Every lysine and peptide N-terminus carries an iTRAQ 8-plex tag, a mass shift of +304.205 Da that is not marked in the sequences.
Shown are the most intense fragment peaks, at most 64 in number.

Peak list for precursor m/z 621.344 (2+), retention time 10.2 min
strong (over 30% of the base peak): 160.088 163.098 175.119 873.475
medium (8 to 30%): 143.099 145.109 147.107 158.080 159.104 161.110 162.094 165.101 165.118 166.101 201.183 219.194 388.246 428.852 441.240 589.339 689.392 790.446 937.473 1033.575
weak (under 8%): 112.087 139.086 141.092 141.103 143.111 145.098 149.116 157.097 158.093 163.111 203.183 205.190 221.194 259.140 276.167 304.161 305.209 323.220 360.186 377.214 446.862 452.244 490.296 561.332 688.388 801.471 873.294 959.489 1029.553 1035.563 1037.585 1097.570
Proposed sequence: M[Oxidation]TQALTTR
Confidence in the match: very strong
Elemental formula: C44[13C]7H92N15[15N]O17S
Calculated mass: 1240.6752 Da
Explained intensity: 17%
Bond coverage: 7 of 7
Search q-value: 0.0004
Source protein: Synapsin-1 (A0A3Q1EXW1)
Taxon: Acanthochromis polyacanthus
Observed mass: 1240.673 Da
Labelled peaks: 175.119 [y1 +R], 276.167 [y2 +T], 377.214 [y3 +T], 490.296 [y4 +L], 561.332 [y5 +A], 689.392 [y6 +Q], 790.446 [y7 +T], 452.244 [b1 +M[Oxidation]], 158.093 [y1-NH3], 259.140 [y2-NH3], 360.186 [y3-NH3], 688.388 [b4-CH4SO], 801.471 [b5-CH4SO], 112.087 [Imm-R-NH3]

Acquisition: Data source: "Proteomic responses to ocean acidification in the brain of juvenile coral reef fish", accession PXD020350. Material from Acanthochromis polyacanthus was analysed. Enzyme used for proteolysis: trypsin. Recorded on Q Exactive HF.